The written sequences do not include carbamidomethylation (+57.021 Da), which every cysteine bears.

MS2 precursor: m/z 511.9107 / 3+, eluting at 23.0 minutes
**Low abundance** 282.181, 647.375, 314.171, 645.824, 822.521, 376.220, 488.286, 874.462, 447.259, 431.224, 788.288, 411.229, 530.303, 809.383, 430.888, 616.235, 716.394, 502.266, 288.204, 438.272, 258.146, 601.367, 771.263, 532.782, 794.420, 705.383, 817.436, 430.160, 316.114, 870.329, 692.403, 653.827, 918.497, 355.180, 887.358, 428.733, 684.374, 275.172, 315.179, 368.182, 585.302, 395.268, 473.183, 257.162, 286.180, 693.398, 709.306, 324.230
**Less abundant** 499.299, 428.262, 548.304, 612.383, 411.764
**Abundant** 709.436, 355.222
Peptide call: DAENWGDVVTATQK (prob. 0.90)
Molecular formula: C65H100N18O25
Precursor error: -0.3 ppm
Matched intensity: 14%
Bond coverage: 9 of 13
Protein: Lipoprotein (MXAN_4900, Q1D2R6)
Protein's organism: Myxococcus xanthus
Measured neutral mass: 1532.710 Da
Peak identities:
m/z 257.162: y2-H2O
m/z 258.146: y2-NH3
m/z 275.172: y2
m/z 315.179: y6-H2O²⁺
m/z 316.114: b3
m/z 376.220: y3
m/z 430.160: b4
m/z 447.259: y4
m/z 530.303: y5-H2O
m/z 548.304: y5
m/z 616.235: b5
m/z 647.375: y6
m/z 771.263: b7-NH3
m/z 788.288: b7
m/z 870.329: b8-NH3
m/z 887.358: b8
m/z 918.497: y9

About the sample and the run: Source organism: Myxococcus xanthus DK 1622. Conditions of this sample: strain: DK1622 background; material: cells. The protease here was trypsin. The measurements used Orbitrap Exploris 480 as the mass spectrometer and HCD for fragmentation.